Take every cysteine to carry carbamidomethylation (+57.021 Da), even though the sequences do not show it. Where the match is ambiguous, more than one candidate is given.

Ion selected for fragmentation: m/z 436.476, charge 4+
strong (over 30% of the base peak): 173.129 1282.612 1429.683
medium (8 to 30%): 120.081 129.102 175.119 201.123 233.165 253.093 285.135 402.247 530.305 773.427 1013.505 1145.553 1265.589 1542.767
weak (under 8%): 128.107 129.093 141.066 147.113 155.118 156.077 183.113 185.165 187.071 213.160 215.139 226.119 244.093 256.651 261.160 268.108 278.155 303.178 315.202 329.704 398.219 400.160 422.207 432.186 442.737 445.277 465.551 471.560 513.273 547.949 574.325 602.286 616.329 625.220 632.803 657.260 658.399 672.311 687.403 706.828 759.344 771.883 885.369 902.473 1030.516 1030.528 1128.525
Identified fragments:
175.12 → y1
303.18 → y2
402.25 → y3
530.31 → y4
658.40 → y5
329.70 → y5^2+
773.43 → y6
902.47 → y7
1030.53 → y8
1145.55 → y9
1282.61 → y10
1429.68 → y11
1542.77 → y12
771.88 → y12^2+
547.95 → y13^3+
201.12 → b2
513.27 → y4-17
442.74 → y7-18^2+
1013.51 → y8-17
1128.53 → y9-17
1265.59 → y10-17
632.80 → y10-18^2+
706.83 → y11-17^2+
183.11 → b2-18
173.13 → a2
185.17 → internal-VL-28
213.16 → internal-VL
233.17 → internal-LF-28
244.09 → internal-DQ
253.09 → internal-HD
261.16 → internal-LF
285.14 → internal-FH
398.22 → internal-LFH
400.16 → internal-FHD
120.08 → immonium F
Best hit: TVLFHDQEDKQVQR
Assignment confidence: almost certain, 99%
Also possible: none found
Molecular formula: C75H119N23O25
Bonds covered: 13 of 13
Organism: Nematostella vectensis

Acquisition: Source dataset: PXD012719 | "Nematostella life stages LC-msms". Sample origin: Nematostella vectensis. The protease here was trypsin. Acquired on Q Exactive. The software merged each recognised isotope cluster into one peak at charge 1.